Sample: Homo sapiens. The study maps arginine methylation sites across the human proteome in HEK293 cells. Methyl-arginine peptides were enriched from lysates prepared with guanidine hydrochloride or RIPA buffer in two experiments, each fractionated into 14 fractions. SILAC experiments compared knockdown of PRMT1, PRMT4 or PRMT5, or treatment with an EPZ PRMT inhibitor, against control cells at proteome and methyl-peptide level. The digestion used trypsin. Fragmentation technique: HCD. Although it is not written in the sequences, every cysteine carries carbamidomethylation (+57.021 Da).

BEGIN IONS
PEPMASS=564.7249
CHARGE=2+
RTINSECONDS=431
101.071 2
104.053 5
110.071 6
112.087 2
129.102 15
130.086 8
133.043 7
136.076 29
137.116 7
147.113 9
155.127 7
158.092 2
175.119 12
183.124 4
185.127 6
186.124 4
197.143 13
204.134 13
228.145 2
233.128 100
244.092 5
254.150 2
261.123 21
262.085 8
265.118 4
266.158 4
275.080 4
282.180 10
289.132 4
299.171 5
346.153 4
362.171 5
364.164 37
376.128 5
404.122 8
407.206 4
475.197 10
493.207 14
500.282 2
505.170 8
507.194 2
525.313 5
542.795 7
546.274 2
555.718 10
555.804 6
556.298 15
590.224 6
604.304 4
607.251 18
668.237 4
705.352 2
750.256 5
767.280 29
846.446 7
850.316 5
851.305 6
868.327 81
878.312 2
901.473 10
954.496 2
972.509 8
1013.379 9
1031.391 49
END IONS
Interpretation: PYTCNECGK (prob. 99%)
Mods: only the fixed ones | Precursor mass error: -2.1 ppm | Explained intensity: 75% | Order not fixed by the main ion series: none
Peak labels: 129.10 (y1-H2O+), 130.09 (y1-NH3+), 133.04 (imm(C(cam))), 136.08 (imm(Y)), 147.11 (y1+), 186.12 (y2-H2O+), 204.13 (y2+), 233.13 (a2+), 244.09 (internal NE), 261.12 (b2+), 262.09 (internal TC), 265.12 (internal YT), 275.08 (internal CN), 346.15 (y3-H2O+), 362.17 (b3+), 364.16 (y3+), 376.13 (internal TCN), 404.12 (internal CNE), 475.20 (y4-H2O+), 493.21 (y4+), 505.17 (internal TCNE), 507.19 (y8-H2O++), 555.72 (precursor-H2O++), 590.22 (y5-NH3+), 607.25 (y5+), 750.26 (y6-NH3+), 767.28 (y6+), 850.32 (y7-H2O+), 851.31 (y7-NH3+), 868.33 (y7+), 1013.38 (y8-H2O+), 1031.39 (y8+)